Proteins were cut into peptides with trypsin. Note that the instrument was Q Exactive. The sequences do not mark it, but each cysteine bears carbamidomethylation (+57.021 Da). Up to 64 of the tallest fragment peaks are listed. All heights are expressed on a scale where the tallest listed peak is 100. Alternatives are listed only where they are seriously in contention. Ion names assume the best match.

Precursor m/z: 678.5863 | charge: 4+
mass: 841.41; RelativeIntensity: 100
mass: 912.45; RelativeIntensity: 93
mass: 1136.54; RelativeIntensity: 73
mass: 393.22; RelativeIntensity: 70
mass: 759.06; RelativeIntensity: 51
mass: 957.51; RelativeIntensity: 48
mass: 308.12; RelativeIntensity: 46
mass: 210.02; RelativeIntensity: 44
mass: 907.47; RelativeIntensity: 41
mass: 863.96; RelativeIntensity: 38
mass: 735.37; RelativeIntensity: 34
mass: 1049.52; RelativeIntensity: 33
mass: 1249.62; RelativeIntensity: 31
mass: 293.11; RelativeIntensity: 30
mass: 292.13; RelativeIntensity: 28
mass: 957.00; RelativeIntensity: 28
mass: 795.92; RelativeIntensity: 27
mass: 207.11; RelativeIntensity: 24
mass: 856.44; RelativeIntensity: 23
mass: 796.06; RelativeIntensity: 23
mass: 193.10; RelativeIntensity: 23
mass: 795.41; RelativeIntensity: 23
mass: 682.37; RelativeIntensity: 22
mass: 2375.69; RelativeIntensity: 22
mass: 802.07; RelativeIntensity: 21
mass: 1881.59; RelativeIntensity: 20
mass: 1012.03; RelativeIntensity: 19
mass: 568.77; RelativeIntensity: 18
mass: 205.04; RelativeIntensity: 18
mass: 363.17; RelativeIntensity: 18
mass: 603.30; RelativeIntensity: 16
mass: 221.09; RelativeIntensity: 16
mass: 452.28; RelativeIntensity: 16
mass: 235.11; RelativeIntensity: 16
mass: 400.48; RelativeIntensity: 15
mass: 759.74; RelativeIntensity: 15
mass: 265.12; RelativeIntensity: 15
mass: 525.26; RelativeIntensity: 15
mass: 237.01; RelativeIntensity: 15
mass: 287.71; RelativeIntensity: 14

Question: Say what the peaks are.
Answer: 393.22 y3 +AFR, 841.41 y7, 912.45 y8 +A, 1049.52 y9 +H, 525.26 y9++, 1136.54 y10 +S, 568.77 y10++, 1249.62 y11 +L, 795.41 y14++ +NLL, 863.96 y15++ +H, 907.47 y16++ +S, 957.00 y17++ +V, 759.06 y20+++ +AYQ, 802.07 y21+++ +E, 856.44 y22+++ +Y, 308.12 b3 +SGY, 735.37 b20+++, 1012.03 y18-H2O++, 193.10 int. GY-CO, 207.11 int. AY-CO, 221.09 int. GY, 235.11 int. AY, 265.12 int. YE-CO, 292.13 int. YQ, 293.11 int. YE, 363.17 int. AYQ, 795.92 y14++ 13C, 957.51 y17++ 13C

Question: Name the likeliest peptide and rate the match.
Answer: {"SGYEAYQVSHNLLLSHAYAVDAFR": "high, 99%"}

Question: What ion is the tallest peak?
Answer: m/z 841.41 = y7; the last 7 residues (YAVDAFR), charge 1+.

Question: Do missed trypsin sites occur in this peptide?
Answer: No missed cleavages.

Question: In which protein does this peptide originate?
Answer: Beta-D-glucopyranosyl abscisate beta-glucosidase (BGLU18, Q9SE50), residues 242 to 265; number of other genes with the same peptide: 2.

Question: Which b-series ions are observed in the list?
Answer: b3 and b20.